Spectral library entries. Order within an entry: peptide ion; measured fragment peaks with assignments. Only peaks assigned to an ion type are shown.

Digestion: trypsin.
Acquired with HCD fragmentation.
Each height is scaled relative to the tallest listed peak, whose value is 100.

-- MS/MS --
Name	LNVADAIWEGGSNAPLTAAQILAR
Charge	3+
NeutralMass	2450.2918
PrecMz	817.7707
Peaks
m/z=169.097, I=11 [internal AP]
m/z=175.119, I=36 [y1]
m/z=183.149, I=49 [internal PL-CO]
m/z=186.124, I=13 [internal NV-CO]
m/z=187.071, I=9 [internal AD]
m/z=200.102, I=13 [internal AQ]
m/z=200.139, I=10 [a2]
m/z=202.082, I=11 [internal SN]
m/z=211.107, I=12 [b2-NH3]
m/z=211.144, I=26 [internal PL]
m/z=214.118, I=11 [internal NV]
m/z=228.134, I=76 [b2]
m/z=246.156, I=17 [y2]
m/z=258.107, I=10 [internal ADA]
m/z=271.140, I=9 [internal AAQ]
m/z=282.181, I=9 [internal APL]
m/z=294.181, I=16 [internal PLT-H2O]
m/z=312.192, I=10 [internal PLT]
m/z=316.128, I=13 [internal WE]
m/z=327.203, I=17 [b3]
m/z=357.179, I=9 [internal VADA]
m/z=359.240, I=12 [y3]
m/z=472.321, I=10 [y4]
m/z=567.277, I=10 [b6-NH3]
m/z=584.303, I=13 [b6]
m/z=600.381, I=13 [y5]
m/z=671.420, I=33 [y6]
m/z=742.457, I=31 [y7]
m/z=843.505, I=57 [y8]
m/z=956.595, I=16 [y9]
m/z=1053.640, I=100 [y10]
Certainty: secure, 99%

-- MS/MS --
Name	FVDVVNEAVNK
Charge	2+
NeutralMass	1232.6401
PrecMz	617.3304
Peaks
m/z=87.056, I=5 [immonium N]
m/z=102.055, I=7 [immonium E]
m/z=120.081, I=100 [immonium F]
m/z=129.102, I=27 [y1-H2O]
m/z=130.087, I=6 [y1-NH3]
m/z=147.113, I=11 [y1]
m/z=219.149, I=35 [a2]
m/z=244.130, I=4 [y2-NH3]
m/z=247.143, I=10 [b2]
m/z=261.155, I=8 [y2]
m/z=315.131, I=8 [internal NEA]
m/z=360.224, I=4 [y3]
m/z=362.169, I=8 [b3]
Certainty: secure, 99%

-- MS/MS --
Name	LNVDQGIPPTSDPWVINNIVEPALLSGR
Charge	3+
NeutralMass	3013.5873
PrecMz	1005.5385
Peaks
m/z=211.108, I=8 [b2-NH3]
m/z=214.119, I=12 [internal NV]
m/z=228.134, I=37 [b2]
m/z=229.092, I=11 [internal NN]
m/z=232.140, I=8 [y2]
m/z=244.092, I=15 [internal DQ]
m/z=282.181, I=18 [internal PAL]
m/z=284.139, I=21 [internal PW]
m/z=296.160, I=9 [internal PPT]
m/z=299.172, I=11 [internal QGI]
m/z=301.114, I=27 [internal DQG]
m/z=319.171, I=16 [y3]
m/z=327.202, I=11 [b3]
m/z=342.177, I=9 [internal INN]
m/z=395.268, I=8 [internal PALL]
m/z=401.165, I=23 [internal PTSD]
m/z=432.256, I=10 [y4]
m/z=498.219, I=100 [internal PPTSD]
m/z=627.305, I=13 [b6]
m/z=696.403, I=9 [y7-NH3]
m/z=713.429, I=75 [y7]
m/z=723.365, I=10 [b7-NH3]
m/z=740.393, I=15 [b7]
m/z=842.473, I=26 [y8]
m/z=941.538, I=59 [y9]
m/z=1054.633, I=13 [y10]
m/z=1168.676, I=13 [y11]
m/z=1282.709, I=22 [y12]
m/z=1395.792, I=22 [y13]
m/z=1777.991, I=18 [y16]
m/z=1778.993, I=21 [y16 isotope]
Certainty: secure, 99%